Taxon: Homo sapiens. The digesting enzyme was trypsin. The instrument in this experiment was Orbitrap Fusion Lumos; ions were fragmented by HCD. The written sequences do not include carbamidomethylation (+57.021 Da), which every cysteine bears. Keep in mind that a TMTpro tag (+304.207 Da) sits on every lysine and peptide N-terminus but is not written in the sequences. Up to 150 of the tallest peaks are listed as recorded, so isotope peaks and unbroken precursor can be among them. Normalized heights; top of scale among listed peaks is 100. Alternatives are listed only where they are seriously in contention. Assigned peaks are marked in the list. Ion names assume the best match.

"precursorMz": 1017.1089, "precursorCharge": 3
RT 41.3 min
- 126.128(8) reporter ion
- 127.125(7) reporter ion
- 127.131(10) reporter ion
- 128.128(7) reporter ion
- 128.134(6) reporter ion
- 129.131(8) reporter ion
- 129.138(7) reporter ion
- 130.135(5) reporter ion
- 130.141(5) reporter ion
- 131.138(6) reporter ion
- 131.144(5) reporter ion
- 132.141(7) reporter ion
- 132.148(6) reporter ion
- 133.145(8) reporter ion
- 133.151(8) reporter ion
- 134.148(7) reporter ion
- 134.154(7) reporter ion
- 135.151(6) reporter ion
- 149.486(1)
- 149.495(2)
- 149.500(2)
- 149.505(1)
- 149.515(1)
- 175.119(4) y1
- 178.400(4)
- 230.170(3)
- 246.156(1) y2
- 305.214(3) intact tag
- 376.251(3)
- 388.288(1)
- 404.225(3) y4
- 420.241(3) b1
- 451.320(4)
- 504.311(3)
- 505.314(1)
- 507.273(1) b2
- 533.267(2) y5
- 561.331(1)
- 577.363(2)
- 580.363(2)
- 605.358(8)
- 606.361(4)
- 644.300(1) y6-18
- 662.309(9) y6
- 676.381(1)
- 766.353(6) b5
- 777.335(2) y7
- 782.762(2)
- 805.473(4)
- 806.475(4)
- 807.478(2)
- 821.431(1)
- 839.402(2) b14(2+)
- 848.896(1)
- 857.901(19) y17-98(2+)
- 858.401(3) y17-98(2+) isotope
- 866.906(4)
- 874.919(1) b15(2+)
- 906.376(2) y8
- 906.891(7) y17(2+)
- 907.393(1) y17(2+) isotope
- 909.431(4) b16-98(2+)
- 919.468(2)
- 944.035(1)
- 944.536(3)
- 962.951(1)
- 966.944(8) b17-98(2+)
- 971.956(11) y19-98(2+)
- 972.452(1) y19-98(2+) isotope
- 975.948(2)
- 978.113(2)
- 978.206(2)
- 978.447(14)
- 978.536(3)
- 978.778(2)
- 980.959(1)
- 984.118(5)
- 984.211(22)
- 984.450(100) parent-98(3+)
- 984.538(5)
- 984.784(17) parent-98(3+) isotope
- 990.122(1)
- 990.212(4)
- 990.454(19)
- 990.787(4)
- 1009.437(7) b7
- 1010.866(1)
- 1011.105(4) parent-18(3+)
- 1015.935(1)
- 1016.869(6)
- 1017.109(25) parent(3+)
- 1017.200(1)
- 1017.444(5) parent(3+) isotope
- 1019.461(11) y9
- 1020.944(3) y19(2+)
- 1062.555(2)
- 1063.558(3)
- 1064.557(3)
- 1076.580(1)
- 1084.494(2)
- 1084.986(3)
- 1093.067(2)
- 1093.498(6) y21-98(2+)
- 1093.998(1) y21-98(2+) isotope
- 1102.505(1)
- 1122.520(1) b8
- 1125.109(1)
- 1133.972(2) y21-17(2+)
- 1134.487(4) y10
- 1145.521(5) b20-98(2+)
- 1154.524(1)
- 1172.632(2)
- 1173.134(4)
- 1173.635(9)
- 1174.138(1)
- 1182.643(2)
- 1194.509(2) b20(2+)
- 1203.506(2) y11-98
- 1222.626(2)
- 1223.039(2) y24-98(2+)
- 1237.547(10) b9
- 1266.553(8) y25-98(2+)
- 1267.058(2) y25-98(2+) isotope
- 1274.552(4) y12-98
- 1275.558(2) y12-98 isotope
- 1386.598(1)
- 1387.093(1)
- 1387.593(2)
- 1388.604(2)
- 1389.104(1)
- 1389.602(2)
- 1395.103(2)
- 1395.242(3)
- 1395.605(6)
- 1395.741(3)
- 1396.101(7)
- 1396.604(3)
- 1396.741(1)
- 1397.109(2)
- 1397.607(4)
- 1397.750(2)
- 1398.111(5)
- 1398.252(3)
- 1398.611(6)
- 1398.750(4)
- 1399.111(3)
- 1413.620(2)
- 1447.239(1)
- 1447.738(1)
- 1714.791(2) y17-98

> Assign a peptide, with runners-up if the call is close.
DSGSDQDLDGAGVRAS[+79.9663]DLEDEESAAR
How sure: 0.99
Close rivals: none close

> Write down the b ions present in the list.
b1, b2, b5, b7, b8, b9, b14, b15 and b20.

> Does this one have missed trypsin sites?
Missed sites: 1, after R14.

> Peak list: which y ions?
y1, y2, y4, y5, y6, y7, y8, y9, y10, y17 and y19.